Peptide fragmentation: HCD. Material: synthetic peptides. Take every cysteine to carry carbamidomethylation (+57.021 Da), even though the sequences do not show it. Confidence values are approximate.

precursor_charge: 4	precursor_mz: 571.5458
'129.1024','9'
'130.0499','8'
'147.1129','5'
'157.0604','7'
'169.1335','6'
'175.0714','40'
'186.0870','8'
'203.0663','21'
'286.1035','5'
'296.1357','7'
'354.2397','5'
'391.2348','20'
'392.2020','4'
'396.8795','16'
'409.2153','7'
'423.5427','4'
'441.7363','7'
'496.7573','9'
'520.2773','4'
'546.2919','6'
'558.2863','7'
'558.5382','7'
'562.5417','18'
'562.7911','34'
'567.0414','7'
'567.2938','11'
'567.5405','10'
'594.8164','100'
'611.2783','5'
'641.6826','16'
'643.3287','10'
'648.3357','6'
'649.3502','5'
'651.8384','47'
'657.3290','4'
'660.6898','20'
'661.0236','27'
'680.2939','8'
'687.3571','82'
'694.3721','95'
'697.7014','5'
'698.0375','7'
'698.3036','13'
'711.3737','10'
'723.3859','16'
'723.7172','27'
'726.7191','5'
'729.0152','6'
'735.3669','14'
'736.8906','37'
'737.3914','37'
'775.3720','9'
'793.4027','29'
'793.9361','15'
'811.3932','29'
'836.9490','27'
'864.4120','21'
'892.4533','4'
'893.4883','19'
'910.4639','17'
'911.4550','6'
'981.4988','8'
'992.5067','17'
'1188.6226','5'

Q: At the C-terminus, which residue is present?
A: K (lysine).

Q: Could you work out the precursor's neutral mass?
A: From (m/z − 1.00728) × 4 we get 2282.154 Da.

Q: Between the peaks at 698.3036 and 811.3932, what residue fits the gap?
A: That is a gap of 113.0896, so it matches leucine or isoleucine (L/I) (residue mass 113.0841).

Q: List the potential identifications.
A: DSTGHLSLVANPVKESQEPFK - confident

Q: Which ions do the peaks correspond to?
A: y1-H2O 129.1024, y1 147.1129, a2 175.0714, internal AN 186.0870, b2 203.0663, b3-H2O 286.1035, internal TGH 296.1357, y3 391.2348, y10 3+ 396.8795, y8 2+ 496.7573, y4 520.2773, y9 2+ 546.2919, precursor-H2O 4+ 567.0414, precursor-NH3 4+ 567.2938, precursor-NH3 4+ iso1 567.5405, y10 2+ 594.8164, b6 611.2783, y17 3+ 641.6826, y11-NH3 2+ 643.3287, y5 648.3357, y11 2+ 651.8384, y18 3+ 660.6898, y18 3+ iso1 661.0236, b7-H2O 680.2939, y12 2+ 687.3571, y19 3+ 694.3721, b7 698.3036, y20 3+ 723.3859, y20 3+ iso1 723.7172, y6 735.3669, y13 2+ 736.8906, y13 2+ iso1 737.3914, b8 811.3932, y15 2+ 836.9490, y7 864.4120, b9-H2O 892.4533, y16 2+ 893.4883, b9 910.4639, b10 981.4988, y8 992.5067, y10 1188.6226

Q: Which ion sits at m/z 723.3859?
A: The ion at m/z 723.3859 is y20 3+, corresponding to the last 20 residues (STGHLSLVANPVKESQEPFK), charge 3+.

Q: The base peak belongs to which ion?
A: The m/z 594.8164 peak is y10 2+, meaning the last 10 residues (PVKESQEPFK), charge 2+.

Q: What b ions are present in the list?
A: b2, b6, b7, b8, b9 and b10.

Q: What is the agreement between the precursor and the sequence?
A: With a calculated m/z of 571.5458, the error comes to -0.1 ppm.